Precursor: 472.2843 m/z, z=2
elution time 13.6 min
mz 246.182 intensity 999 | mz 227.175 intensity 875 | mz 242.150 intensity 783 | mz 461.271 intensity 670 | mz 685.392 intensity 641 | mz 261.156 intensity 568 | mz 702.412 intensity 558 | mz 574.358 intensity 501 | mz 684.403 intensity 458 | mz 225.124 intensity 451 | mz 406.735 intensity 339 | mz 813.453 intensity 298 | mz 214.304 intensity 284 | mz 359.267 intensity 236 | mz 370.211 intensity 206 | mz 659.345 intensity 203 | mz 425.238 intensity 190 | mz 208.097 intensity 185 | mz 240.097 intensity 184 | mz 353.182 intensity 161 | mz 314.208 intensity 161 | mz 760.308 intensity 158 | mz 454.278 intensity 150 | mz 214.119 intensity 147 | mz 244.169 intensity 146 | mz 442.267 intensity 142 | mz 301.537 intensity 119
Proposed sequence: LQQLK(lac)NK
Probability: 90%
Modifications: lactylation on K5
Formula: C41H74N12O13
Mass error: +4.5 ppm
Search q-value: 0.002
From protein: Histone deacetylase 4 (HDAC4, P56524)
Location: 152-158
Taxon: Homo sapiens
Neutral mass: 942.554 Da
Order not fixed by the main ion series: L1-Q2, N6-K7
Peak annotations: 225.124 b2-NH3; 242.150 b2; 261.156 y2; 314.208 internal LK(lac); 353.182 b3-NH3; 370.211 b3; 442.267 internal QLK(lac); 461.271 y3; 574.358 y4; 685.392 y5-NH3; 702.412 y5; 813.453 y6-NH3

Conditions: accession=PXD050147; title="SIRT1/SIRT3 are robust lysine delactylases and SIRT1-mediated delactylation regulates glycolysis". The sample originates from Homo sapiens. Sample conditions: strain: HepG2; material: cells; health: hepatoblastoma; genotype: SIRT1 knockout; extract: lysine lactylation peptide enrichment (pan anti-Kla). The enzyme used for digestion was trypsin. Instrument: Q Exactive HF, HCD.